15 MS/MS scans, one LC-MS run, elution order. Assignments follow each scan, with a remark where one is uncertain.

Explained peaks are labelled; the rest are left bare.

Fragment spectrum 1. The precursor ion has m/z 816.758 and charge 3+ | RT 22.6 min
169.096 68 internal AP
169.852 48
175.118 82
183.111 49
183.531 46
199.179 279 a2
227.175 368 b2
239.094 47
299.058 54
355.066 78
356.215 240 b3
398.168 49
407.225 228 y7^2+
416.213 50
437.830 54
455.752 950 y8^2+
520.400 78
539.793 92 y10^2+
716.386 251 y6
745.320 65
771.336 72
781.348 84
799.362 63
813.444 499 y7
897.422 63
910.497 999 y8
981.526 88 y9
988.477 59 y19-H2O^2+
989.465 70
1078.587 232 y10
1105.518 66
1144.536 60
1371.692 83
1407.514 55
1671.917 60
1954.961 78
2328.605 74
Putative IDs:
- LLEVQGESKEDAAPAPPPKENTK	highly likely
Monoisotopic mass: 2447.2544 Da
Taxon: Phaeodactylum tricornutum

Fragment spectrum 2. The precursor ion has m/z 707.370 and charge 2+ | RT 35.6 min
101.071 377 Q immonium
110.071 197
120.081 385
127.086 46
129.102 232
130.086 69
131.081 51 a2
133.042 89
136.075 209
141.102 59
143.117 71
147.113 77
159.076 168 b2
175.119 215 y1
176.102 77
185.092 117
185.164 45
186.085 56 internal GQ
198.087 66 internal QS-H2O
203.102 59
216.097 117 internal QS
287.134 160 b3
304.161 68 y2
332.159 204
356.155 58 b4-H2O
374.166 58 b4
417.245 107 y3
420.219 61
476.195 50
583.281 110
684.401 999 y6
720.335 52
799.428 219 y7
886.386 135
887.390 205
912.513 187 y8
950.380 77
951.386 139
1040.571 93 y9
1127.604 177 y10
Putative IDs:
- TGQSQLDPAVIER	almost certain
Monoisotopic mass: 1412.7260 Da
Taxon: Phaeodactylum tricornutum

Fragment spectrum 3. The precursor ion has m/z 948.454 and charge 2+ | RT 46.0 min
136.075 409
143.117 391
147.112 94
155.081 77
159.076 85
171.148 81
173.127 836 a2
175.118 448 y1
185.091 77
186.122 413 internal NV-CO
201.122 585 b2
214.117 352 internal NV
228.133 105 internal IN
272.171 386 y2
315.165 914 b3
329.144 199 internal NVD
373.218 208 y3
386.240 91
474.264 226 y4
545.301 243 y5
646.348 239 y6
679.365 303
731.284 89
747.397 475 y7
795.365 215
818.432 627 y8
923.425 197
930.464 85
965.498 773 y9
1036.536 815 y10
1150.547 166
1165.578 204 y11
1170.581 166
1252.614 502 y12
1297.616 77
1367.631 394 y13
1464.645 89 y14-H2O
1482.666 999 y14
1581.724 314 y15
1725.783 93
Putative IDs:
- SINVDDSEAFATTATTPR	almost certain
Monoisotopic mass: 1894.8908 Da
Taxon: Phaeodactylum tricornutum

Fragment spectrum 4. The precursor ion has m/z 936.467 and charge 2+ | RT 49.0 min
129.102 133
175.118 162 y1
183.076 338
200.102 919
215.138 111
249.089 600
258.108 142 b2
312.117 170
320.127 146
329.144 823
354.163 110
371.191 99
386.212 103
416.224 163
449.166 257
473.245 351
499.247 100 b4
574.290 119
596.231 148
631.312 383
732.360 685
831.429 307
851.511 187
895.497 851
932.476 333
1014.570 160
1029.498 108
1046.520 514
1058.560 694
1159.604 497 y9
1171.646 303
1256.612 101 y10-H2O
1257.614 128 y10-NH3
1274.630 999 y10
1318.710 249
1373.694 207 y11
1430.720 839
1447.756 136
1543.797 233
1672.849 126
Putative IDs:
- QEQIVDPYPDNWVLR	highly likely
- QEIQVDPYPDNWVLR	less likely
Monoisotopic mass: 1870.9214 Da
Taxon: Phaeodactylum tricornutum

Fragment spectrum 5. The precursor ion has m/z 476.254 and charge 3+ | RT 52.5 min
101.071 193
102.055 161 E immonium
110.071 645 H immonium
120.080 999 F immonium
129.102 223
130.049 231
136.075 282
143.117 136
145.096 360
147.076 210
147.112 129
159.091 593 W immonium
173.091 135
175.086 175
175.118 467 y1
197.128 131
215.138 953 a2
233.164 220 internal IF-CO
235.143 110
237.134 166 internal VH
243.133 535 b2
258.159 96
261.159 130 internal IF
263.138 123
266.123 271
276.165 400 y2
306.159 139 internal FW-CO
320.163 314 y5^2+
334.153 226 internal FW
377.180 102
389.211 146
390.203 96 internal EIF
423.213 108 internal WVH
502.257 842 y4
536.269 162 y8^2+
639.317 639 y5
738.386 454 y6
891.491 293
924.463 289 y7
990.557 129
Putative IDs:
- IEIFWVHPETR	almost certain
Monoisotopic mass: 1425.7405 Da
Taxon: Phaeodactylum tricornutum

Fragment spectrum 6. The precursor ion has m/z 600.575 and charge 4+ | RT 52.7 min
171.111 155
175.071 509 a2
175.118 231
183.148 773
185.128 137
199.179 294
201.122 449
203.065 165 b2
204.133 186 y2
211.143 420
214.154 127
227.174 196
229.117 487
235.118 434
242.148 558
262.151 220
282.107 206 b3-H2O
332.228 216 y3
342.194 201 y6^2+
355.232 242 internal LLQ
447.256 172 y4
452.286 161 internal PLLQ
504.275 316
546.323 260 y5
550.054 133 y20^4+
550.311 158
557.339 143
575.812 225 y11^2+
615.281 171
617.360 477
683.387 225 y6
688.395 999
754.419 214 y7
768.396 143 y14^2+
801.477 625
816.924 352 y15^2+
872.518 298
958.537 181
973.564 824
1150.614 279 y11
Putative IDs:
- DSPLLQLPHFTPAEVAHVDKGK	highly likely
Monoisotopic mass: 2398.2645 Da
Taxon: Phaeodactylum tricornutum
Likely co-fragmented peptide: VETALAIIESR/2 at m/z 601.34, with y1 175.118, b2 229.117, y2 262.151, y4 504.275, y5 617.360, y6 688.395, y7 801.477, y8 872.518, y9 973.564

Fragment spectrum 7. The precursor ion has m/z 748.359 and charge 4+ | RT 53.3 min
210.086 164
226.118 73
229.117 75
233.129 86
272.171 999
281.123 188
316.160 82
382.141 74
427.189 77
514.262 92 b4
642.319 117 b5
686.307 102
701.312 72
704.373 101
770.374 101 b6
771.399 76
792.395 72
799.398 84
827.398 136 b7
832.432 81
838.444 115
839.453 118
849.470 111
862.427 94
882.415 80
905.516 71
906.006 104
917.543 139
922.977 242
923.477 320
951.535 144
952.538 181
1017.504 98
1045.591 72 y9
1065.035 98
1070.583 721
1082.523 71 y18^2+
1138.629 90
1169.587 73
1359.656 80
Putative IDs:
- EREVQQGPNYEDEEELEQAIDTIKK	about even

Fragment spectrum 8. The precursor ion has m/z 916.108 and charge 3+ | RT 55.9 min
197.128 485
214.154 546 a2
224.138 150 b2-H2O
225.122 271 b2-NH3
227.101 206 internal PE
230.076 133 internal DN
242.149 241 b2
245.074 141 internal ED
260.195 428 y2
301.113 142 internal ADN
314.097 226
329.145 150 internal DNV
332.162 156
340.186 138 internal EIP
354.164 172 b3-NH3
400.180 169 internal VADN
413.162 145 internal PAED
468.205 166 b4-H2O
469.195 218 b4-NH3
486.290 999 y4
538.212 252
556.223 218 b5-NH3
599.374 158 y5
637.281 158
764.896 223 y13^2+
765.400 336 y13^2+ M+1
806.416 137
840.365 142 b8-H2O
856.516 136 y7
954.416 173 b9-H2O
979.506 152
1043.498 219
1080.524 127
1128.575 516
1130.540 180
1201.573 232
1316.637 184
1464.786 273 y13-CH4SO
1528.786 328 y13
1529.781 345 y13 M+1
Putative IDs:
- QLEDSVADNVM[Oxidation]PAEDM[Oxidation]IKEIPELK	highly likely
Monoisotopic mass: 2745.3089 Da
Taxon: Phaeodactylum tricornutum

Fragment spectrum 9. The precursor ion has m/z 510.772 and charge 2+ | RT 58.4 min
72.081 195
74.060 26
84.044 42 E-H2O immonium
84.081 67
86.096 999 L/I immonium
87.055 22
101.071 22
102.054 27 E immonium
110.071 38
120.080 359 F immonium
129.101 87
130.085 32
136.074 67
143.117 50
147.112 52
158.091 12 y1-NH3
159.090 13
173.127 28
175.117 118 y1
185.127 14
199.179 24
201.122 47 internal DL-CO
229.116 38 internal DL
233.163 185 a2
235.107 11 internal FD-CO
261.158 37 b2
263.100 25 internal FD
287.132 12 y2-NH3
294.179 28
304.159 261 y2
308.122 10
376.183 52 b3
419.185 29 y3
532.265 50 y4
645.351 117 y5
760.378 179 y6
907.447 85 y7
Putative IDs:
- IFDLLDER	almost certain
Monoisotopic mass: 1019.5288 Da
Taxon: Phaeodactylum tricornutum

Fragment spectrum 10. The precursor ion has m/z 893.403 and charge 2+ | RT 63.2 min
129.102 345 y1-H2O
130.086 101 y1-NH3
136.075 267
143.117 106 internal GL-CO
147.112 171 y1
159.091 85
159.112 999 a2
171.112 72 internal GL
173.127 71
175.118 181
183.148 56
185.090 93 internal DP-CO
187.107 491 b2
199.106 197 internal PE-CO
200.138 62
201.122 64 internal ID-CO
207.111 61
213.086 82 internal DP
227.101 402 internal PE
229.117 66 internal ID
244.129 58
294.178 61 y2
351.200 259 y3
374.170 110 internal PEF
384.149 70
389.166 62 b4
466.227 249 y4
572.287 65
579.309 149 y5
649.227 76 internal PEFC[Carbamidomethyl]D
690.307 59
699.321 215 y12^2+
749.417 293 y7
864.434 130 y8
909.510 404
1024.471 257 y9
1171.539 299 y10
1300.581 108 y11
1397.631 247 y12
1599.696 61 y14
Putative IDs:
- SVSDPEFC[Carbamidomethyl]DGLIDGFK	almost certain
Monoisotopic mass: 1784.7927 Da
Taxon: Phaeodactylum tricornutum

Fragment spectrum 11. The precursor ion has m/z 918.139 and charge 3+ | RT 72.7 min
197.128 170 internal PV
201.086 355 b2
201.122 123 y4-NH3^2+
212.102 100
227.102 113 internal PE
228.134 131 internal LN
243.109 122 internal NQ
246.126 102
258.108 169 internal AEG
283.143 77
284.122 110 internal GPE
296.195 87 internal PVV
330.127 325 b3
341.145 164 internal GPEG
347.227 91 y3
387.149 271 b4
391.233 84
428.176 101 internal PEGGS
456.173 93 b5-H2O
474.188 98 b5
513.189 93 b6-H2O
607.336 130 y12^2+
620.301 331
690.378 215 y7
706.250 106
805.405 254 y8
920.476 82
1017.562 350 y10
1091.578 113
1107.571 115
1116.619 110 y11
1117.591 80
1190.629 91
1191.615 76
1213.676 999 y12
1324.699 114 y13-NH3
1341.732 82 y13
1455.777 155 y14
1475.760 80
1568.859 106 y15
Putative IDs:
- [Acetyl]-SAEGSGPEGGSLLLNQPVVIDNGTASIK	highly likely
Monoisotopic mass: 2751.3927 Da
Taxon: Phaeodactylum tricornutum

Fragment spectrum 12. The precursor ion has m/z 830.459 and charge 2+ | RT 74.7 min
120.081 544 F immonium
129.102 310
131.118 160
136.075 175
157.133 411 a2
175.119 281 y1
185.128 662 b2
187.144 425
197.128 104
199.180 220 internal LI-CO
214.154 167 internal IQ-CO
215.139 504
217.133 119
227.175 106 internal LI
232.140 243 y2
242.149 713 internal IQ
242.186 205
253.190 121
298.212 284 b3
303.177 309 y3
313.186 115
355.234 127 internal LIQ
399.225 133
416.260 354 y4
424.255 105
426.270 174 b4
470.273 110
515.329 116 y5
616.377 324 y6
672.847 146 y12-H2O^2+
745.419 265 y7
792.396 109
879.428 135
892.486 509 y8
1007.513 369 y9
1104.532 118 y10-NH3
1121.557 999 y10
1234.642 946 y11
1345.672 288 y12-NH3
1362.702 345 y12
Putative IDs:
- ALIQLNDFETVLAGR	almost certain
Monoisotopic mass: 1658.8992 Da
Taxon: Phaeodactylum tricornutum

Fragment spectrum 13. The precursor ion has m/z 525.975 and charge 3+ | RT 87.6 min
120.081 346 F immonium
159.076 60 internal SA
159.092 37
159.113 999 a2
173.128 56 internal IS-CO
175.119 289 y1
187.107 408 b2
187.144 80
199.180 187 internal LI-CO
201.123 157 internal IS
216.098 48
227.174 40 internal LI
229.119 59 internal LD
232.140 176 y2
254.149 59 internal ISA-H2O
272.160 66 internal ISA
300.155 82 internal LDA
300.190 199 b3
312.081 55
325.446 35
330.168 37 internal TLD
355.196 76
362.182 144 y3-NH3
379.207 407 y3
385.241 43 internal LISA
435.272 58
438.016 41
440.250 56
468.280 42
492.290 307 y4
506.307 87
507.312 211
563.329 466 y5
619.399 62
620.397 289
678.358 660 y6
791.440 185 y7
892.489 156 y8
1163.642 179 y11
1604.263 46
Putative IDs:
- SVLISALTLDALFGR	almost certain
Monoisotopic mass: 1574.9032 Da
Taxon: Phaeodactylum tricornutum

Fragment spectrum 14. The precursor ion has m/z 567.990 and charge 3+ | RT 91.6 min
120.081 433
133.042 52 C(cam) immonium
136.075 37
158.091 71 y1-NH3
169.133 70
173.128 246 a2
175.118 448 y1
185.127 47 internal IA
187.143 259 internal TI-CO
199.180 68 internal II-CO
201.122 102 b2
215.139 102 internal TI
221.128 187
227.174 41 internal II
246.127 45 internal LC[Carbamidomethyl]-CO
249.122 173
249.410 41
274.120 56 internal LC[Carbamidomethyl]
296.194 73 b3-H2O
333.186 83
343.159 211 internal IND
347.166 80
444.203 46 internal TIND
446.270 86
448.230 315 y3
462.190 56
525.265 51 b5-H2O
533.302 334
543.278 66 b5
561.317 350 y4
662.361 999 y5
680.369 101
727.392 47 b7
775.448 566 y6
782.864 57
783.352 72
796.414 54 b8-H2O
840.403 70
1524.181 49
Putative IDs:
- VTINDIASIITLC[Carbamidomethyl]LR	almost certain
Monoisotopic mass: 1700.9495 Da
Taxon: Phaeodactylum tricornutum

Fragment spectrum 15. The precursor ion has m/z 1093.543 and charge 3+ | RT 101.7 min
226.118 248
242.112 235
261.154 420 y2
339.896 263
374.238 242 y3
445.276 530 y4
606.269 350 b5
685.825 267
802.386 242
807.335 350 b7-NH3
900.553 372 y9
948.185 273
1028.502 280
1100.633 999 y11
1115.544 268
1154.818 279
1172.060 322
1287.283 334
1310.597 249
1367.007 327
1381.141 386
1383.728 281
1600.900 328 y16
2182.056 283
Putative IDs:
- ANC[Carbamidomethyl]FLAFEGDPGNWVTAQTVAESALALALNK	about even

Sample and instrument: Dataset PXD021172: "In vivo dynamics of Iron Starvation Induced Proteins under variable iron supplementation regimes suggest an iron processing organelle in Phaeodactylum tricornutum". The biological material was derived from Phaeodactylum tricornutum. The sample: material: cells. Digestion enzyme: trypsin. The instrument in this experiment was Q Exactive Plus.